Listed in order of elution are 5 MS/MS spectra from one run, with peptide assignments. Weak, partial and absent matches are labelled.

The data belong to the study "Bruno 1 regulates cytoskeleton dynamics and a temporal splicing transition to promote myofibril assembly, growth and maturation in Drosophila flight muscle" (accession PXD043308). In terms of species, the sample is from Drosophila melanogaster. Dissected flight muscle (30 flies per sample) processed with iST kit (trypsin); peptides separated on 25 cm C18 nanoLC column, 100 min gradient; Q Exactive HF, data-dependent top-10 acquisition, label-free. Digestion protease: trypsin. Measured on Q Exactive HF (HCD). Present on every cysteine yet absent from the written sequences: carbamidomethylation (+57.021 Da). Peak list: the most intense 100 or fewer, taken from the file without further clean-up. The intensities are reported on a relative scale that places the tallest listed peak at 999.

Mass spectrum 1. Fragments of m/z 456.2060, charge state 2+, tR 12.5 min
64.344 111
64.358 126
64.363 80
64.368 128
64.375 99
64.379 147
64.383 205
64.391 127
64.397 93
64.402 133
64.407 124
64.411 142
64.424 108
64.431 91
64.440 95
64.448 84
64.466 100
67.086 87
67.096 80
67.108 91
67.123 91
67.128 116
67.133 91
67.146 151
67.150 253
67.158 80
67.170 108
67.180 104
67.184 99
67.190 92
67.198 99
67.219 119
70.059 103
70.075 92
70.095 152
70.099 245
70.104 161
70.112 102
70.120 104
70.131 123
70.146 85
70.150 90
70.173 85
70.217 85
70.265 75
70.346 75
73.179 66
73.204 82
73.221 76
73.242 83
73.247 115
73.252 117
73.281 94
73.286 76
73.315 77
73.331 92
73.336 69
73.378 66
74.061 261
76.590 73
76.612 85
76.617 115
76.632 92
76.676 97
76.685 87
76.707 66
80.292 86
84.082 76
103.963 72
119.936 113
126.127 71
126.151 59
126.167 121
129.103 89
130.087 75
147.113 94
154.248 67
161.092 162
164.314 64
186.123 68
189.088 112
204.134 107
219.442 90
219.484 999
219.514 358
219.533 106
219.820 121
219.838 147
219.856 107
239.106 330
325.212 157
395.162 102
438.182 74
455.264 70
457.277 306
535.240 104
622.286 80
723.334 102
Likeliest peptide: TSTSSGSER - 0.30
Fragment matches: 74.061: a1, 161.092: a2, 189.088: b2, 535.240: y5, 622.286: y6, 723.334: y7

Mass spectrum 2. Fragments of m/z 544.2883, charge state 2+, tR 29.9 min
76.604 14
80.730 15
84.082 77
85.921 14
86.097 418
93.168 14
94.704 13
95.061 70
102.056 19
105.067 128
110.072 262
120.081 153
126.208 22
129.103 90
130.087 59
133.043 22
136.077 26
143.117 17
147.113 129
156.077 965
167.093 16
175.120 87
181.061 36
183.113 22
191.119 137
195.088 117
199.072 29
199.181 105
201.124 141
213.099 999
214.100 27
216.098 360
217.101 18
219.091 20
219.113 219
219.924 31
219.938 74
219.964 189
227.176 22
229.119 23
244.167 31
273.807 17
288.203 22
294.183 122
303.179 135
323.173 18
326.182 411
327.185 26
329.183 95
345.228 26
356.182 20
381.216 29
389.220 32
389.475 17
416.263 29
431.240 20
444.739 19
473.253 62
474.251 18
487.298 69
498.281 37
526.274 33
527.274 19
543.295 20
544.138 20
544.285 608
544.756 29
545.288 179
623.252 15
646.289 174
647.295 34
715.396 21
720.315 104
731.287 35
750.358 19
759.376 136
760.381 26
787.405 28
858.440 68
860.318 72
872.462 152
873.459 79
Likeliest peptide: none found

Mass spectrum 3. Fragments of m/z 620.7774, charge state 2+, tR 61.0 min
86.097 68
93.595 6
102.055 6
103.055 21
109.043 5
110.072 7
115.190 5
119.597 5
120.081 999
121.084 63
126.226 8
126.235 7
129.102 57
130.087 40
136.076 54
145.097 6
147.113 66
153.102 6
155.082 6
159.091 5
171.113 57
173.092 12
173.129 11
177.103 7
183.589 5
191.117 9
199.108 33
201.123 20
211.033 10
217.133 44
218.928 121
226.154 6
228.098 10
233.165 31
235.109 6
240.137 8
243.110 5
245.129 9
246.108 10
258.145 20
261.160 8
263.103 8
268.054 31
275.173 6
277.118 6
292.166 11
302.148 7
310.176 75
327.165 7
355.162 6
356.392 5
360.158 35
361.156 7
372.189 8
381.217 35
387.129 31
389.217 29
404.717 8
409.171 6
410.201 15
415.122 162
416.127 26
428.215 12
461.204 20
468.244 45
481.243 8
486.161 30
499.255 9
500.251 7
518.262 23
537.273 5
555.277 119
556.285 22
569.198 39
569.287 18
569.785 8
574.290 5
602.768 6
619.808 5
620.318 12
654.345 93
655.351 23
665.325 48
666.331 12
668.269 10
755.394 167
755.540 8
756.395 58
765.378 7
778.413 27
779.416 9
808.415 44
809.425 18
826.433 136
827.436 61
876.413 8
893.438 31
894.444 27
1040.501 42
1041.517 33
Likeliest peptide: MSEDKPQDYK - 0.75
Fragment matches: 102.055: imm(E), 129.102: y1-H2O, 130.087: y1-NH3, 136.076: imm(Y), 147.113: y1, 292.166: y2-H2O, 310.176: y2, 778.413: y6, 779.416: y6 M+1, 876.413: y7-NH3, 893.438: y7, 894.444: y7 M+1
Likely co-fragmented peptide: TPFDLFENQK, 2+, precursor 619.81. Ions: 199.108: b2, 275.173: y2, 389.217: y3, 461.204: b4, 574.290: b5, 665.325: y5, 1040.501: y8

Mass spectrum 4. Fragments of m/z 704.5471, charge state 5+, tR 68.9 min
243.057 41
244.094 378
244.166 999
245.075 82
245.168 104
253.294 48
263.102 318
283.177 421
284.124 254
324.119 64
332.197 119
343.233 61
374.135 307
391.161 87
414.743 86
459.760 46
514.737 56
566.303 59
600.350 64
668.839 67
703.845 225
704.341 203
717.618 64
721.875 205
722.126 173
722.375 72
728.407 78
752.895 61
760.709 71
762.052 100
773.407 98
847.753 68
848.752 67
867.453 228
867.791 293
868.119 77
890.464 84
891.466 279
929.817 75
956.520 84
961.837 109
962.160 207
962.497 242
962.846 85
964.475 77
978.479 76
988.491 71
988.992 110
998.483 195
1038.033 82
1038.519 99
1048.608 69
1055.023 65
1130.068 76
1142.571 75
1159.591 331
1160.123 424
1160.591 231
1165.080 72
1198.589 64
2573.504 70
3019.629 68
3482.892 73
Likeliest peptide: no reliable match

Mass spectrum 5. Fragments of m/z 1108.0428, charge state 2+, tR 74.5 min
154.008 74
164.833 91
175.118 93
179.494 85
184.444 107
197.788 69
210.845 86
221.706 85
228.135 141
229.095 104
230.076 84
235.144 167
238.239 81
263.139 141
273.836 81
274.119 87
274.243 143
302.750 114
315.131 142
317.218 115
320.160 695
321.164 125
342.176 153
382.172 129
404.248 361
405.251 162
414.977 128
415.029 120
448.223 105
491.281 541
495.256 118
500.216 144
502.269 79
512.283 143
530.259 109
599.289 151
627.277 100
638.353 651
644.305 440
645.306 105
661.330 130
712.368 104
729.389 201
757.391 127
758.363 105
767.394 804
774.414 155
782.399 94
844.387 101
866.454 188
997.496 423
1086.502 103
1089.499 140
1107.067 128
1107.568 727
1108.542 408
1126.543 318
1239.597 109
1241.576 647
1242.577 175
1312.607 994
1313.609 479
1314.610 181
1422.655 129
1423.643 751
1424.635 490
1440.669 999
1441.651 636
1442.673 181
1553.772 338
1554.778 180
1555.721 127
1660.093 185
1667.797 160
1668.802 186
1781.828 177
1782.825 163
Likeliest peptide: no reliable match
Seems to contain ions of: VYGLNNIQADEMVEFSSGLK, 2+, precursor 1107.54. Ions: 263.139: b2, 317.218: y3, 320.160: b3, 404.248: y4, 491.281: y5, 638.353: y6, 661.330: b6, 767.394: y7, 774.414: b7, 997.496: y9, 1126.543: y10, 1241.576: y11, 1312.607: y12, 1440.669: y13, 1667.797: y15, 1781.828: y16